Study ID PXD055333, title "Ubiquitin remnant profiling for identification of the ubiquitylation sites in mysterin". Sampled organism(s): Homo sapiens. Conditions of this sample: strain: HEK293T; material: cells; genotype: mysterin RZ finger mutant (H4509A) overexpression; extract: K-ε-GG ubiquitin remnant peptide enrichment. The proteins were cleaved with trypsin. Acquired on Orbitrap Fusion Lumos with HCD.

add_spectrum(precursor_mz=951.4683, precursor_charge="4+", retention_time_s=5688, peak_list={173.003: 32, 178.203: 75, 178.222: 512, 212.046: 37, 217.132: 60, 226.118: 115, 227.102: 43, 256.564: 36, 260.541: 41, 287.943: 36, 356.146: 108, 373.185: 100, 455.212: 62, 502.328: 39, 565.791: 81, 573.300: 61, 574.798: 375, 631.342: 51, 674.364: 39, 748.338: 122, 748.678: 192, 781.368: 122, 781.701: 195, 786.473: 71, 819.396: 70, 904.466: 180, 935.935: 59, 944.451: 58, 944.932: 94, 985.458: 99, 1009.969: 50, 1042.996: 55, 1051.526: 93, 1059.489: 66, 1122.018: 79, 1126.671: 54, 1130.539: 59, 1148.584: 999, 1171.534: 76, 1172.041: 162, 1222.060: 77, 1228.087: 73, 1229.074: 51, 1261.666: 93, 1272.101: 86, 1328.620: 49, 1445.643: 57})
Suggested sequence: LSPQFPNEEDSFHK(+114.04)FVAPEEVLPFTEGDILEK (0.90)
PTMs: a diglycine remnant of ubiquitin on K14 | Error: +0.7 ppm | Share of listed intensity explained: 44% | Backbone bonds with an ion: 8 of 31 | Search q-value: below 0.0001 | Source protein: Translation initiation factor eIF2B subunit beta (EIF2B2, P49770) | Position in protein: 274-305
Peak assignments:
y4: 502.33
y6: 674.36
y8: 904.47
y9: 1051.53
y10: 1148.58
y10(2+): 574.80
y11: 1261.67
y11(2+): 631.34
b5: 573.30
b20(2+): 1222.06
y10-18(2+): 565.79
internal PEE: 356.15
internal PQF: 373.19
internal PEEV: 455.21